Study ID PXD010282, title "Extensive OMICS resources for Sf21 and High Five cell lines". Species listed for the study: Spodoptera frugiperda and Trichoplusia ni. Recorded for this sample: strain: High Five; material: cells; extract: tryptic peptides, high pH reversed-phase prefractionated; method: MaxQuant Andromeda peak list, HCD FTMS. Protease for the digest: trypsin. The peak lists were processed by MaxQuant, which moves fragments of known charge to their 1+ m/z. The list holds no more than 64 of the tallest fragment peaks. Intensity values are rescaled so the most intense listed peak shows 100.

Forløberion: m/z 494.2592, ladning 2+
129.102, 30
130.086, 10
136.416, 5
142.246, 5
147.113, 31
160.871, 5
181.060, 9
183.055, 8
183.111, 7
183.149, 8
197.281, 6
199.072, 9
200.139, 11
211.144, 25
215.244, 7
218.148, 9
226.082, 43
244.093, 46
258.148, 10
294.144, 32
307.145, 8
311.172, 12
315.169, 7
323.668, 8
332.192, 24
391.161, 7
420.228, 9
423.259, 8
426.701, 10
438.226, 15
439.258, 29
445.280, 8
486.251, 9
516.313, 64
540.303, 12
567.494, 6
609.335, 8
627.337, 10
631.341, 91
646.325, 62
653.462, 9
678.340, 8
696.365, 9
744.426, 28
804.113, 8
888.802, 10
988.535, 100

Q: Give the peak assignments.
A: 147.113: y1 +K, 218.148: y2 +A, 332.192: y3 +N, 445.280: y4 +L, 516.313: y5 +A, 631.341: y6 +D, 744.426: y7 +I, 244.093: b2 +EN, 129.102: y1-H2O, 130.086: y1-NH3, 200.139: y2-H2O, 315.169: y3-NH3, 226.082: b2-H2O

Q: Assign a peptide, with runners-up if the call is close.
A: ENIDALNAK
Reliability: high

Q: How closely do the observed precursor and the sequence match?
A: The calculated value is m/z 494.2589, and the resulting error is +0.6 ppm.

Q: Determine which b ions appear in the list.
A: b2.